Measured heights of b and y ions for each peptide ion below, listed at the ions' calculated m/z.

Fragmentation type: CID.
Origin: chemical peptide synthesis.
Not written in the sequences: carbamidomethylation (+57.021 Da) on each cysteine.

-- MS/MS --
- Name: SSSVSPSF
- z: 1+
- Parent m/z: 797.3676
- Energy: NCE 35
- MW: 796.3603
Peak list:
253.118 (3%) (y2)
350.171 (100%) (y3)
448.204 (25%) (b5)
623.304 (1%) (y6)
632.289 (4%) (b7)

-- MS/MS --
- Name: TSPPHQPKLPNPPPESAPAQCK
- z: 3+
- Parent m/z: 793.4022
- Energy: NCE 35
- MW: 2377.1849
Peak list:
493.775 (2%) (b9^2)
542.758 (16%) (y10^2)
591.285 (100%) (y11^2)
599.322 (7%) (b11^2)
603.292 (7%) (y5)
647.849 (11%) (b12^2)
648.310 (16%) (b6)
674.329 (2%) (y6)
696.832 (14%) (y13^2)
744.902 (5%) (b14^2)
745.363 (5%) (b7)
753.375 (9%) (y14^2)
761.361 (39%) (y7)
865.948 (36%) (y16^2)
888.457 (5%) (b17^2)
929.978 (2%) (y17^2)
986.542 (5%) (b9)
987.456 (14%) (y9)
998.507 (5%) (y18^2)
1036.532 (7%) (b20^2)
1047.033 (14%) (y19^2)
1084.509 (16%) (y10)
1095.560 (5%) (y20^2)
1116.547 (2%) (b21^2)
1181.562 (9%) (y11)
1197.637 (30%) (b11)

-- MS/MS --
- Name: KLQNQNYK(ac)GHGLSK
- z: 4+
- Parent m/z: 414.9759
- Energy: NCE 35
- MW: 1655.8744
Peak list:
147.113 (1%) (y1)
185.626 (2%) (b3^2)
234.145 (1%) (y2)
242.186 (10%) (b2)
242.648 (6%) (b4^2)
299.669 (24%) (y6^2)
306.677 (24%) (b5^2)
311.171 (7%) (y8^3)
349.186 (10%) (y9^3)
353.858 (2%) (b8^3)
363.698 (21%) (b6^2)
370.245 (24%) (b3)
384.722 (57%) (y7^2)
391.872 (18%) (y10^3)
404.250 (3%) (y4)
418.551 (5%) (b10^3)
429.886 (55%) (y11^3)
445.230 (12%) (b7^2)
466.253 (66%) (y8^2)
472.572 (8%) (y12^3)
484.288 (9%) (b4)
510.267 (2%) (y13^3)
523.275 (100%) (y9^2)
530.283 (3%) (b8^2)
587.304 (3%) (y10^2)
598.331 (1%) (y6)
612.346 (4%) (b5)
726.389 (3%) (b6)

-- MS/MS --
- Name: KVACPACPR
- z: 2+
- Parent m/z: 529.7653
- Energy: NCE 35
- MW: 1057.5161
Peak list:
175.119 (3%) (y1)
228.171 (5%) (b2)
272.172 (5%) (y2)
299.208 (5%) (b3)
300.650 (2%) (y5^2)
380.665 (3%) (y6^2)
416.184 (2%) (y7^2)
432.202 (6%) (y3)
442.710 (10%) (b8^2)
459.238 (20%) (b4)
465.718 (5%) (y8^2)
503.239 (10%) (y4)
600.292 (82%) (y5)
627.328 (3%) (b6)
760.323 (28%) (y6)
787.359 (7%) (b7)
831.360 (100%) (y7)
930.428 (47%) (y8)